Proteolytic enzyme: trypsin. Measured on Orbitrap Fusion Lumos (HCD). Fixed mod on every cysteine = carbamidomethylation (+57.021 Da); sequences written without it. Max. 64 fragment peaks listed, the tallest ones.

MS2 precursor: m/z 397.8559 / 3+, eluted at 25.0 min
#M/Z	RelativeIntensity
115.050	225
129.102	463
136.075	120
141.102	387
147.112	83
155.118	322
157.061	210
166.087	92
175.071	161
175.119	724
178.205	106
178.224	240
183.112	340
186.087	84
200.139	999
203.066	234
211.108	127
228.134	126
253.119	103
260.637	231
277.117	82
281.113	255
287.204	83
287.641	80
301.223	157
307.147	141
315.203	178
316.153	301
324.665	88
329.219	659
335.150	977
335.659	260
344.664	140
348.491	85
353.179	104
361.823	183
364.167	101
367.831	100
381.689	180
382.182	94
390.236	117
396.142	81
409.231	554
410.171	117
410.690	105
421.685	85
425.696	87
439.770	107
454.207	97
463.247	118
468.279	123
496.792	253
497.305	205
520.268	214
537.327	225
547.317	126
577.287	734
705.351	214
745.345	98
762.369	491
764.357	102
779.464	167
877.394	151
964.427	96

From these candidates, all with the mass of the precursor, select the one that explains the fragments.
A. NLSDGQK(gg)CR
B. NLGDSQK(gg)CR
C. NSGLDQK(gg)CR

Choice A, NLSDGQK(gg)CR.

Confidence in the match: 0.99
Peak identities:
175.12	y1
200.14	a2
211.11	b2-NH3
228.13	b2
316.15	int LSD
335.15	y2
344.66	y4-NH3 2+
353.18	y4 2+
381.69	y5 2+
577.29	y3
705.35	y4
745.35	y5-NH3
762.37	y5
877.39	y6
964.43	y7